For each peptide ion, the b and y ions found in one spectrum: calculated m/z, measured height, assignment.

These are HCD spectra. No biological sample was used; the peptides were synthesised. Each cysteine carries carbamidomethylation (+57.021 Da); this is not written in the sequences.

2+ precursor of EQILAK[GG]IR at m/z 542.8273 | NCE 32
175.119|0.270 "y1"
258.108|0.400 "b2"
288.203|0.250 "y2"
357.735|0.050 "y5++"
371.193|0.100 "b3"
530.341|0.810 "y3"
601.378|0.920 "y4"
714.462|1.000 "y5"
827.546|0.670 "y6"

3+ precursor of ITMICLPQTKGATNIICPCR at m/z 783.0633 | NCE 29
175.119|0.111 "y1"
215.139|0.194 "b2"
346.180|0.139 "b3"
432.202|0.139 "y3"
459.264|0.056 "b4"
592.233|0.222 "y4"
619.294|0.083 "b5"
705.317|0.361 "y5"
708.373|0.056 "b13++"
732.378|0.083 "b6"
759.879|0.056 "y13++"
808.406|1.000 "y14++"
818.401|0.111 "y6"
864.948|0.222 "y15++"
932.444|0.083 "y7"
944.963|0.611 "y16++"
1001.505|0.361 "y17++"
1033.492|0.083 "y8"
1067.025|0.306 "y18++"
1117.549|0.139 "y19++"
1161.550|0.194 "y10"
1289.645|0.056 "y11"
1390.693|0.056 "y12"
1615.804|0.083 "y14"

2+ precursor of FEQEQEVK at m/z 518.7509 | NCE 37
147.113|1.000 "y1"
246.181|0.460 "y2"
277.118|0.310 "b2"
375.224|0.180 "y3"
503.282|0.190 "y4"
632.325|0.210 "y5"
760.384|0.230 "y6"
889.426|0.080 "y7"

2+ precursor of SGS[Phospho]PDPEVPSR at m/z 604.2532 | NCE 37
145.061|0.030 "b2"
175.119|0.080 "y1"
262.151|0.010 "y2"
312.059|0.050 "b3"
342.687|0.220 "y6++"
359.204|0.340 "y3"
448.727|0.020 "y8++"
458.272|0.240 "y4"
524.139|0.010 "b5"
587.315|0.110 "y5"
684.367|1.000 "y6"
799.394|0.070 "y7"
896.447|0.060 "y8"

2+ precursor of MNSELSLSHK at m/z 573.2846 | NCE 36
147.113|0.170 "y1"
246.091|0.750 "b2"
284.172|0.820 "y2"
333.123|0.210 "b3"
342.706|0.040 "y6++"
371.204|0.820 "y3"
450.743|0.040 "y8++"
462.165|0.050 "b4"
484.288|0.310 "y4"
507.764|0.040 "y9++"
571.320|1.000 "y5"
684.404|0.880 "y6"
813.446|0.340 "y7"
900.479|0.850 "y8"
1014.521|0.390 "y9"

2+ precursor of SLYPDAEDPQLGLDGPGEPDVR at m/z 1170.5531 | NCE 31
175.119|0.110 "y1"
201.123|0.190 "b2"
274.187|0.790 "y2"
364.187|0.070 "b3"
389.214|0.010 "y3"
486.267|0.560 "y4"
615.310|0.030 "y5"
647.304|0.030 "b6"
672.331|0.030 "y6"
725.370|0.110 "y14++"
769.384|0.200 "y7"
776.346|0.020 "b7"
826.405|1.000 "y8"
891.373|0.020 "b8"
941.432|0.220 "y9"
988.963|0.140 "y19++"
1054.516|0.100 "y10"
1070.495|0.050 "y20++"
1111.538|0.510 "y11"
1116.484|0.020 "b10"
1224.622|0.190 "y12"
1229.568|0.020 "b11"
1286.590|0.010 "b12"
1352.680|0.030 "y13"
1449.733|0.780 "y14"
1564.760|0.130 "y15"
1693.803|0.050 "y16"
1764.840|0.020 "y17"
1879.867|0.010 "y18"
1976.920|0.070 "y19"

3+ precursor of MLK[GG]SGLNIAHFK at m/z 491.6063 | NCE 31
147.113|0.200 "y1"
216.124|0.020 "y3++"
245.132|0.210 "b2"
251.642|0.040 "y4++"
294.181|0.430 "y2"
308.184|0.070 "y5++"
365.206|0.100 "y6++"
372.707|0.020 "b6++"
421.748|0.020 "y7++"
429.729|0.040 "b7++"
431.240|0.420 "y3"
450.259|0.040 "y8++"
486.271|0.040 "b8++"
487.270|0.210 "b3"
493.775|0.130 "y9++"
502.277|1.000 "y4"
574.302|0.040 "b4"
614.844|0.530 "y10++"
615.361|0.750 "y5"
631.323|0.100 "b5"
671.385|0.270 "y11++"
729.404|0.520 "y6"
744.407|0.140 "b6"
858.450|0.180 "b7"
899.510|0.160 "y8"
986.542|0.320 "y9"
1042.571|0.020 "b9"

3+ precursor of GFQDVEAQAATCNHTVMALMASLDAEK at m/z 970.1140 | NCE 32
147.113|0.410 "y1"
205.097|0.810 "b2"
276.155|0.360 "y2"
333.156|0.450 "b3"
347.193|0.980 "y3"
448.183|1.000 "b4"
462.219|0.760 "y4"
547.251|0.340 "b5"
575.304|0.300 "y5"
662.336|0.780 "y6"
733.373|0.660 "y7"
758.879|0.160 "y14++"
864.413|0.650 "y8"
895.915|0.190 "y16++"
946.427|0.390 "b9"
977.497|0.400 "y9"
981.958|0.450 "y18++"
1017.476|0.590 "y19++"
1048.534|0.460 "y10"
1081.506|0.330 "y20++"
1117.024|0.700 "y21++"
1179.575|0.690 "y11"
1181.545|0.840 "y22++"
1231.080|0.180 "y23++"
1278.643|0.380 "y12"
1288.593|0.440 "y24++"
1352.622|0.140 "y25++"
1379.691|0.430 "y13"